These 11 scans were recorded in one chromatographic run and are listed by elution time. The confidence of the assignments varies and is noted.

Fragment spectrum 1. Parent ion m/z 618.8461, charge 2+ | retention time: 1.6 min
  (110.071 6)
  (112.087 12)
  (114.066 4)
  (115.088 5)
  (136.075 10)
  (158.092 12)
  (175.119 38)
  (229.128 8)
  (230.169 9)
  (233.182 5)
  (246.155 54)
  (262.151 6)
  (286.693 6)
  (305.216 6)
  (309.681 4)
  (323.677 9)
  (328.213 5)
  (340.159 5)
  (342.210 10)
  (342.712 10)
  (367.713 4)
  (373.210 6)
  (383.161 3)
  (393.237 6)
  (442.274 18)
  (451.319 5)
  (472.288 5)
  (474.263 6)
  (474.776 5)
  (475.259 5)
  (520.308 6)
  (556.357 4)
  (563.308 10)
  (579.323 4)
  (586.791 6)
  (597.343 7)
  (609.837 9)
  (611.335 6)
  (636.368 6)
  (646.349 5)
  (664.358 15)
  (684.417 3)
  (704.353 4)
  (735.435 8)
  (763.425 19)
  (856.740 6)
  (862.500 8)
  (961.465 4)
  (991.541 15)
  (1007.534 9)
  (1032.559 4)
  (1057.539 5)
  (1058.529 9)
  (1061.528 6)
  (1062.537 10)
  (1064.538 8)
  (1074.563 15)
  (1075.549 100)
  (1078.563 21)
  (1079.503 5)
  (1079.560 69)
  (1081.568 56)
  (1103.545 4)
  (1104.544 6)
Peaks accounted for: 112.087 imm R-NH3, 158.092 y1-NH3, 175.119 y1, 229.128 y2-NH3, 246.155 y2, 305.216 intact tag, 474.263 y4, 563.308 b3, 609.837 precursor-H2O^2+, 646.349 b4-H2O, 664.358 b4, 735.435 a5, 763.425 b5, 862.500 b6, 991.541 b7
Candidate: (tmtpro)-GSNTVVEAR (near certain, 99%)
Formula: C45[13C]7H90N14[15N]2O18
Monoisotopic mass: 1235.6795 Da
Observed mass: 1235.678 Da

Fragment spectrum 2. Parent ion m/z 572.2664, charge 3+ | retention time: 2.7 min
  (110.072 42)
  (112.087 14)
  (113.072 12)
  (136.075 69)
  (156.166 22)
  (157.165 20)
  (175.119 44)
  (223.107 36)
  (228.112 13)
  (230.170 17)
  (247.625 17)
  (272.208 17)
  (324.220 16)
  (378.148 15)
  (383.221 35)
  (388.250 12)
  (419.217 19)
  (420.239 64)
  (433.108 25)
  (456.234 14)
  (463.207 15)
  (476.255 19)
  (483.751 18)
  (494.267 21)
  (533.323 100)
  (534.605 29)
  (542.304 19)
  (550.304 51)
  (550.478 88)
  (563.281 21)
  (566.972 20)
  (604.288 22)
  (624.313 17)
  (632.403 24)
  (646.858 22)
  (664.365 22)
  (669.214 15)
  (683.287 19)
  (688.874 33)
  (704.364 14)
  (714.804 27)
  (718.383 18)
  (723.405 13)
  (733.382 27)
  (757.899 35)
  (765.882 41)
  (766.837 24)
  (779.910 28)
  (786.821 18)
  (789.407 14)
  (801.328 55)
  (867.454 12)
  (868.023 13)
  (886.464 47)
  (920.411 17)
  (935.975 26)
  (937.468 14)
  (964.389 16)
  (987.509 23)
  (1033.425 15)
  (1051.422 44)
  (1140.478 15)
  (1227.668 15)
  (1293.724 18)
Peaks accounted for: 110.072 imm H, 112.087 imm R-NH3, 136.075 imm Y, 175.119 y1, 247.625 y4-H2O^2+, 420.239 b1, 533.323 b2, 664.365 b3, 733.382 b4-H2O, 801.328 y6, 964.389 y7, 1051.422 y8
Candidate: (tmtpro)-DLMSYC(cam)EEHAR (near certain, 99%)
Formula: C65[13C]7H112N18[15N]2O24S2
Monoisotopic mass: 1713.7775 Da
Observed mass: 1713.777 Da

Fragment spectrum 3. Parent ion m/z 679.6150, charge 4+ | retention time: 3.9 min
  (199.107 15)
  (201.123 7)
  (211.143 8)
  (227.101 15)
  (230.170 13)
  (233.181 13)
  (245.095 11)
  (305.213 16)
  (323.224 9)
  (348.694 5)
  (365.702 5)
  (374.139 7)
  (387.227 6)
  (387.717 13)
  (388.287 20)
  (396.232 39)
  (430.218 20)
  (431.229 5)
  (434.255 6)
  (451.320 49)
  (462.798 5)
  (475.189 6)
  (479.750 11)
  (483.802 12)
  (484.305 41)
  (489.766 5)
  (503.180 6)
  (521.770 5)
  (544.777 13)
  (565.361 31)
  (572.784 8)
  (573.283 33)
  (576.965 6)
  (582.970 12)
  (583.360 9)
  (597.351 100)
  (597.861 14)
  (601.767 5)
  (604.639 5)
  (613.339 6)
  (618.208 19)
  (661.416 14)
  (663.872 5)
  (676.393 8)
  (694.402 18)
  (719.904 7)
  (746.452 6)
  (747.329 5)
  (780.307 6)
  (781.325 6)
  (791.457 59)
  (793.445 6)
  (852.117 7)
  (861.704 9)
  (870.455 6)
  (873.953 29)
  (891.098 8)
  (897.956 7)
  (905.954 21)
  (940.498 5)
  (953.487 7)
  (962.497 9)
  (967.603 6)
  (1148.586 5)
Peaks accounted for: 199.107 int PE-CO, 211.143 int LP, 227.101 int PE, 245.095 int PM(ox), 305.213 intact tag, 374.139 int EPM(ox), 387.227 y4-H2O^2+, 387.717 y4-NH3^2+, 396.232 y4^2+, 434.255 b1, 451.320 y1, 484.305 b3^2+, 503.180 int EPM(ox)E, 565.361 y2, 597.351 b5^2+, 618.208 int PM(ox)EED, 676.393 y3-H2O, 694.402 y3, 791.457 y4, 905.954 b10^2+, 953.487 b11-H2O^2+, 962.497 b11^2+, 967.603 b3
Candidate: (tmtpro)-ETK(tmtpro)PEPM(ox)EEDLPENK(tmtpro) with an M+1 precursor (likely, 80%) / (tmtpro)-ETK(tmtpro)PEP(ox)MEEDLPENK(tmtpro) with an M+1 precursor (long shot, 20%)
The site of the modification is ambiguous.
Observed mass: 2714.431 Da (M+1 peak)

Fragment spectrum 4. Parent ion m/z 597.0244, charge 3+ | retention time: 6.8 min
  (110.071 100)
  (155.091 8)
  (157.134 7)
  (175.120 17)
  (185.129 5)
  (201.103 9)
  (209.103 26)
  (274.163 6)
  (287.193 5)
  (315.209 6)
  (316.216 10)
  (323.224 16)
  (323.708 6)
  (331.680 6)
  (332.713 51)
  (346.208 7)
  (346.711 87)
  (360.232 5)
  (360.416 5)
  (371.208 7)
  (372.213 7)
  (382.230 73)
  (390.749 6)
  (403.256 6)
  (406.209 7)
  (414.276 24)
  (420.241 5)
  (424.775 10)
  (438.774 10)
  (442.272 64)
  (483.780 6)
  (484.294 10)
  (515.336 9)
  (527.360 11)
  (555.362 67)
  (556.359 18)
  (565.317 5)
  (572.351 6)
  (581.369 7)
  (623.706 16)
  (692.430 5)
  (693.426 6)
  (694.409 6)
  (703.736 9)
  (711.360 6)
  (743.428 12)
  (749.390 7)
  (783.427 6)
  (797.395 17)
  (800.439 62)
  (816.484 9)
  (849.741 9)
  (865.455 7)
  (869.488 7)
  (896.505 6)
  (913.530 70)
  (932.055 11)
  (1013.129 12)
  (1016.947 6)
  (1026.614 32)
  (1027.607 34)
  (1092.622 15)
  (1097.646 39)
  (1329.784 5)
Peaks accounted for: 110.071 imm H, 157.134 int AI-CO, 175.120 y1, 185.129 int AI, 209.103 int HA, 346.711 b3^2+, 372.213 y6^2+, 382.230 b4^2+, 414.276 a1, 438.774 b5^2+, 442.272 b1, 515.336 y4, 527.360 a2, 555.362 b2, 572.351 b8^2+, 692.430 b3, 694.409 b10^2+, 743.428 y6, 783.427 y7-NH3, 800.439 y7, 896.505 y8-NH3, 913.530 y8, 1026.614 y9, 1097.646 y10
Candidate: (tmtpro)-HLHAILGPMLLNR (near certain, 99%)
Formula: C75[13C]7H138N22[15N]2O18S
Monoisotopic mass: 1788.0517 Da
Observed mass: 1788.051 Da

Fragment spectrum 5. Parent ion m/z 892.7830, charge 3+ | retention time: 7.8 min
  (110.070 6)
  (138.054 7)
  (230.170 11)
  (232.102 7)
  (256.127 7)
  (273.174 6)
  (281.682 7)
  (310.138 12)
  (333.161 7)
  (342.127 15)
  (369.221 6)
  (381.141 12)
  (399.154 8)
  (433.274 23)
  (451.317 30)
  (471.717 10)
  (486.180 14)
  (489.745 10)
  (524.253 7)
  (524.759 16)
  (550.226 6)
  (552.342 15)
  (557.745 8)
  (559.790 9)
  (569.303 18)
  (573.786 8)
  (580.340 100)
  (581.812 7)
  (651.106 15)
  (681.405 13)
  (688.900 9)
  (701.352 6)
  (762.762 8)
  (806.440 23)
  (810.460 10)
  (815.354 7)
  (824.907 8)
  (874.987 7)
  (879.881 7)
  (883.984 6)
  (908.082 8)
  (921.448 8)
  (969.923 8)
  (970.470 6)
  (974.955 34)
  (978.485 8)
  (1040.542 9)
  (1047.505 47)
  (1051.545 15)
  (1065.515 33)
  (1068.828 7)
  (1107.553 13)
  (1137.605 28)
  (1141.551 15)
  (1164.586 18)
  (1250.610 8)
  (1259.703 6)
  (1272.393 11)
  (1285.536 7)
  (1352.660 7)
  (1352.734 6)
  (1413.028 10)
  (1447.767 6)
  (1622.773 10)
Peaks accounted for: 281.682 y2-H2O^2+, 342.127 int PED, 399.154 int PEDG, 433.274 b1, 451.317 y1, 486.180 int PEDGS, 552.342 a2, 569.303 y7^2+, 580.340 b2, 681.405 y3, 806.440 b4, 810.460 y4, 921.448 b5, 978.485 b6, 1040.542 y6, 1047.505 b7-H2O, 1065.515 b7, 1137.605 y7, 1164.586 b8
Candidate: (tmtpro)-QFPEDGSVC(cam)TLPTEETEK(tmtpro) with an M+1 precursor (near certain, 99%)
Formula: C103[13C]14H185N23[15N]4O41S
Monoisotopic mass: 2674.3293 Da
Observed mass: 2675.327 Da (M+1 peak)

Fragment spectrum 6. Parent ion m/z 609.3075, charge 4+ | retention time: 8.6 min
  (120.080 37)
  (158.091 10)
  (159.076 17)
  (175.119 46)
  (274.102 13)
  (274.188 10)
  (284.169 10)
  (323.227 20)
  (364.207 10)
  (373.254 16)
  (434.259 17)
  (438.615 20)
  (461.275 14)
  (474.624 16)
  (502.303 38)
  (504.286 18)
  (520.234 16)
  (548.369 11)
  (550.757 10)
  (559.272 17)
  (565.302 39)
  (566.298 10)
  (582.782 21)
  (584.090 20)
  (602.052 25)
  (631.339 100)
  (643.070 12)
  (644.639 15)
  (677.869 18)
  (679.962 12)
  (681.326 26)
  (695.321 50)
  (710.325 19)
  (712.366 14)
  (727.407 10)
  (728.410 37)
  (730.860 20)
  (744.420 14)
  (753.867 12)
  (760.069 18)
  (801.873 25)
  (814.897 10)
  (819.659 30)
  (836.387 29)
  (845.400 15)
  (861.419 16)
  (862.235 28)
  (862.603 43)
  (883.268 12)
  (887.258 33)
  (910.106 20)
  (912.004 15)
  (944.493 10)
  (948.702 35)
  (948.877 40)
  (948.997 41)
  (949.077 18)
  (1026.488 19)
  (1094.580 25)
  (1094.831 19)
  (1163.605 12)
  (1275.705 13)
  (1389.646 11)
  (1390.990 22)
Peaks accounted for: 120.080 imm F, 158.091 y1-NH3, 175.119 y1, 274.188 y2, 364.207 y6-NH3^2+, 373.254 y3, 434.259 b1, 502.303 y4, 565.302 b2, 631.339 y5, 695.321 b9^2+, 712.366 b3, 727.407 y6-NH3, 728.410 y6-NH3 M+1, 744.420 y6, 801.873 b11^2+, 836.387 b12-H2O^2+, 845.400 b12^2+, 861.419 y15^2+, 1026.488 b6, 1389.646 b9
Candidate: (tmtpro)-EMFAQDHPEVNSLEEVVR with an M+1 precursor (near certain, 99%)
Formula: C99[13C]7H166N26[15N]2O35S
Monoisotopic mass: 2432.1967 Da
Observed mass: 2433.201 Da (M+1 peak)

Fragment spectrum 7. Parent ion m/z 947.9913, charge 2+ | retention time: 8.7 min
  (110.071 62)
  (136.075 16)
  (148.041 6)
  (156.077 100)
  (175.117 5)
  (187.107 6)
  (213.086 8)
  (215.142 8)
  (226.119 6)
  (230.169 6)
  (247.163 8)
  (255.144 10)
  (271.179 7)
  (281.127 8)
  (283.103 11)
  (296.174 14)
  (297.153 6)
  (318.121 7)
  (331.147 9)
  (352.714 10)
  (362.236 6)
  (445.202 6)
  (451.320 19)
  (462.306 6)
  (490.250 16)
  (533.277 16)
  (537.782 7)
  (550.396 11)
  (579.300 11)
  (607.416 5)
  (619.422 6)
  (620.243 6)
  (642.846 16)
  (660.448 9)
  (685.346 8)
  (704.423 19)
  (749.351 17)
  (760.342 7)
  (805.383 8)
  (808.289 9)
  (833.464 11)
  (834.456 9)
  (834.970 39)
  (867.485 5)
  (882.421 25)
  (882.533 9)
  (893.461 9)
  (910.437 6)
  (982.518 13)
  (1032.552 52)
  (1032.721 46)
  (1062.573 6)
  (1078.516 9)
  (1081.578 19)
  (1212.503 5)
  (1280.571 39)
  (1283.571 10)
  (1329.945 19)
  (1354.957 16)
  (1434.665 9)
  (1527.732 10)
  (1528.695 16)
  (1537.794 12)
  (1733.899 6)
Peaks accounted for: 110.071 imm H, 136.075 imm Y, 156.077 y1, 255.144 y2, 685.346 y6, 704.423 b4, 867.485 b5, 982.518 b6, 1081.578 b7, 1527.732 b11
Candidate: (tmtpro)-TANLYDVETSELVH (near certain, 99%)
Formula: C77[13C]7H132N18[15N]2O29
Monoisotopic mass: 1893.9645 Da
Observed mass: 1893.968 Da

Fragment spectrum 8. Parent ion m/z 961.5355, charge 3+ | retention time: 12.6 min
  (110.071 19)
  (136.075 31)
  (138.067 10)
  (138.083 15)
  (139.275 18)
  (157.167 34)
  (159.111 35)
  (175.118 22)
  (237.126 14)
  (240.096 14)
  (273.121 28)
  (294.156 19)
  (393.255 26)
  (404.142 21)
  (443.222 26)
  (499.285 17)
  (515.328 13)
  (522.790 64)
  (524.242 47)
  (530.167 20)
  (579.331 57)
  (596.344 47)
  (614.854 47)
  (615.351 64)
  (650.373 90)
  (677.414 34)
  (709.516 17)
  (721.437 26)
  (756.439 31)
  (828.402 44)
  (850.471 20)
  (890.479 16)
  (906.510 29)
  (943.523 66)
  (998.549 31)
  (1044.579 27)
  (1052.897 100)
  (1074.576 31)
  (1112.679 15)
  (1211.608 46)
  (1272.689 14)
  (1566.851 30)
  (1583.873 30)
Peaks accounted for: 110.071 imm H, 136.075 imm Y, 175.118 y1, 515.328 y4, 522.790 b7^2+, 579.331 b8^2+, 596.344 b3, 614.854 b9^2+, 615.351 b9^2+ M+1, 650.373 b10^2+, 1044.579 b7, 1112.679 y10, 1566.851 y14-NH3, 1583.873 y14
Candidate: (tmtpro)-SGFTPLHIAAHYGNVNVATLLLNR (very likely, 90%)
Formula: C125[13C]7H209N35[15N]2O35
Monoisotopic mass: 2881.5887 Da
Observed mass: 2881.585 Da

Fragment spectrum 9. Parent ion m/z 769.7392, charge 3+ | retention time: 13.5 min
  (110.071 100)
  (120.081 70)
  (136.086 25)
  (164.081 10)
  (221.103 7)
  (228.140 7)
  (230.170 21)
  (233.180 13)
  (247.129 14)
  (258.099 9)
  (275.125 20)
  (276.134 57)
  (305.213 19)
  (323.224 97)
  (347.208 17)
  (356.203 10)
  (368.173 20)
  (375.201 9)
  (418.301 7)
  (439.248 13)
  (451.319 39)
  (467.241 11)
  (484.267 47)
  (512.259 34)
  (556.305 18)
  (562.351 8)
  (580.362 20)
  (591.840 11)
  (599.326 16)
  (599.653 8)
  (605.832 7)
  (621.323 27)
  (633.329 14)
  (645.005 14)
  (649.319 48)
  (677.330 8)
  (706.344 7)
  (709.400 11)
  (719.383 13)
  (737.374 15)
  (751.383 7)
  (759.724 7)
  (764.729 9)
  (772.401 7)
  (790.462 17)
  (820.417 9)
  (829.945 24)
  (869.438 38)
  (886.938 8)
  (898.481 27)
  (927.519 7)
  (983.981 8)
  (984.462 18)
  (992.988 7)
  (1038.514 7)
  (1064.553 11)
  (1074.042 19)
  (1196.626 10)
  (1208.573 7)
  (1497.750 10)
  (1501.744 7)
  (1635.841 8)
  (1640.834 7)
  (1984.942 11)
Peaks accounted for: 110.071 imm H, 120.081 imm F, 305.213 intact tag, 451.319 y1, 556.305 b8^2+, 562.351 y2-H2O, 580.362 y2, 605.832 b9^2+, 709.400 y3, 737.374 y10-H2O^2+, 869.438 y4, 984.462 y5, 1196.626 y7
Candidate: (tmtpro)-AGFVHHGTVLDC(cam)EEK(tmtpro) (near certain, 99%)
Formula: C89[13C]14H161N23[15N]4O30S
Monoisotopic mass: 2306.1974 Da
Observed mass: 2306.196 Da

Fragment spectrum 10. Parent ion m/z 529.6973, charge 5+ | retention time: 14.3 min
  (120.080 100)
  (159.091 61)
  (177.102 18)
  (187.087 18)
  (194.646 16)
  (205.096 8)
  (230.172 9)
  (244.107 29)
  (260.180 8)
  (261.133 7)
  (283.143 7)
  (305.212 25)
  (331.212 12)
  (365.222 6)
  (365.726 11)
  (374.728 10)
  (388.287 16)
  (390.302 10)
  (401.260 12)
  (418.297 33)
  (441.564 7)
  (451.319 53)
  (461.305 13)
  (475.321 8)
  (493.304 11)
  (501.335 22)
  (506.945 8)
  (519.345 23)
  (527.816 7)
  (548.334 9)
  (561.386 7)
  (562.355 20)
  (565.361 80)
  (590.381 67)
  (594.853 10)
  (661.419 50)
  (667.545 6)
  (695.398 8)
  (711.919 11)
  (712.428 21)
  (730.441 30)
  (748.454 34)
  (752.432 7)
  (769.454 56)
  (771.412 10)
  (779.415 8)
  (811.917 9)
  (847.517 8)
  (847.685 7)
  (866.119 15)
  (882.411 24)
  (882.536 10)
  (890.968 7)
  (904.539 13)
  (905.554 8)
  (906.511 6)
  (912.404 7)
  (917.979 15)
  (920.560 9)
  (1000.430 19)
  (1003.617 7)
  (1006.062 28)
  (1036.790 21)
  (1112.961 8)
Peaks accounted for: 120.080 imm F, 159.091 imm W, 177.102 int GF-CO, 205.096 int GF, 244.107 int GW, 305.212 intact tag, 390.302 a1, 418.297 b1, 451.319 y1, 501.335 b2-H2O, 519.345 b2, 548.334 y2-NH3, 565.361 y2, 590.381 b3, 661.419 b4, 695.398 y3-NH3, 712.428 y3, 730.441 b5-H2O, 748.454 b5, 769.454 y4, 811.917 y12-H2O^2+, 847.517 b6, 882.536 y5, 904.539 b7, 1003.617 b8
Candidate: (tmtpro)-LTAASVGVQGSGWGWLGFNK(tmtpro) with an M+1 precursor (near certain, 99%)
Formula: C110[13C]14H189N27[15N]4O32
Monoisotopic mass: 2642.4466 Da
Observed mass: 2643.450 Da (M+1 peak)

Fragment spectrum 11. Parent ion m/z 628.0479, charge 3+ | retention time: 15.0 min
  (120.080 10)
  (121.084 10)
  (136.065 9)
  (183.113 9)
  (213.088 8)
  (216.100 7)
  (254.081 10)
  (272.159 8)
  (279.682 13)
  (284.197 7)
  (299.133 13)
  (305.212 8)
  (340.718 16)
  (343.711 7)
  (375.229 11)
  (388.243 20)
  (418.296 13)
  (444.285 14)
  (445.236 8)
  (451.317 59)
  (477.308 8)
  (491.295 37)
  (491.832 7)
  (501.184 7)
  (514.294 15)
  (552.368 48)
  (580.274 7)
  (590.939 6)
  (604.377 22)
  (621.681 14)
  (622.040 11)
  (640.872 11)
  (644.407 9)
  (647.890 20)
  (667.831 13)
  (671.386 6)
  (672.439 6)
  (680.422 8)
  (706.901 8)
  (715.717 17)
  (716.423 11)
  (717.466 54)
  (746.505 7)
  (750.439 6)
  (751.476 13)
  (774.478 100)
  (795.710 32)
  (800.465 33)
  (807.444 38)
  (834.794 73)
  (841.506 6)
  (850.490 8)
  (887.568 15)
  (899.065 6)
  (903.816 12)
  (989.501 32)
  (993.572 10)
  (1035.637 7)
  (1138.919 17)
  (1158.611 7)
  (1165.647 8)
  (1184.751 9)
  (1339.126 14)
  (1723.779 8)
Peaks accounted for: 284.197 int LLG, 305.212 intact tag, 340.718 y3^2+, 375.229 y4-H2O^2+, 451.317 y1, 491.295 b1, 552.368 y2, 604.377 b2, 622.040 precursor-H2O^3+, 680.422 y3, 717.466 b3, 750.439 y4-NH3, 774.478 b4, 887.568 b5
Candidate: (tmtpro)-WLLGLLN(deam)SQTK(tmtpro) (very likely, 85%) / anything else (long shot, 15%)
Formula: C75[13C]14H146N16[15N]4O23
Monoisotopic mass: 1881.1221 Da
Observed mass: 1881.122 Da

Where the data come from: Sample source (organism): Homo sapiens. Experimental condition: run type: fraction series; material: spinal cord tissue; extract: high-pH reversed-phase peptide fraction; fraction: 49. The proteins were cleaved with trypsin. The spectra come from Orbitrap Astral, and fragmentation was by HCD.